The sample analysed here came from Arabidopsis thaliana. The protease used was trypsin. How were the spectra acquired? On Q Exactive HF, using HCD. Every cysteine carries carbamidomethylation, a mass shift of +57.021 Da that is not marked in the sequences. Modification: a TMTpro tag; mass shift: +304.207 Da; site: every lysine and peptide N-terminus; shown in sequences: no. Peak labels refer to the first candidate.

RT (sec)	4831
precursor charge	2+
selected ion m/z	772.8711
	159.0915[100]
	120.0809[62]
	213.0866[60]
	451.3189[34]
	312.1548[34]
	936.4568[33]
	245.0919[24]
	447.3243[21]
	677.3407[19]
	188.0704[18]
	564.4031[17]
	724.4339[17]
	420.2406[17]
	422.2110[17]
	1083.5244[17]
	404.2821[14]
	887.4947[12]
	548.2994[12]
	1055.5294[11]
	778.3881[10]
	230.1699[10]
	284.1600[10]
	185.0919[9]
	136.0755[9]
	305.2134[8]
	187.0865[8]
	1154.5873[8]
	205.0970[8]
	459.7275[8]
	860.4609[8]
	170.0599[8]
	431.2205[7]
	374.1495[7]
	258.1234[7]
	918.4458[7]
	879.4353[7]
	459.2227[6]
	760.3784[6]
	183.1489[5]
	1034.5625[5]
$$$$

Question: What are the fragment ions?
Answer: {"y1": 205.0970, "b1": 420.2406, "b2": 548.2994, "b3": 677.3407, "b4": 778.3881, "b5": 879.4353, "b6": 936.4568, "b7": 1083.5244, "y1-H2O": 187.0865, "b4-H2O": 760.3784, "b6-H2O": 918.4458, "a7": 1055.5294, "internal AW": 258.1234, "Imm-F": 120.0809, "Imm-W": 159.0915, "tag ion": 305.2134}

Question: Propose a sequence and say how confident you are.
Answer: DQETTGFAWW
Probability correct: 99%

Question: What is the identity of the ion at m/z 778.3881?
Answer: The identity of the m/z 778.3881 peak is b4: the first 4 residues (DQET), charge 1+.

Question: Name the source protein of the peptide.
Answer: Photosystem II CP43 reaction center protein (psbC, P56778), residues 27 to 36.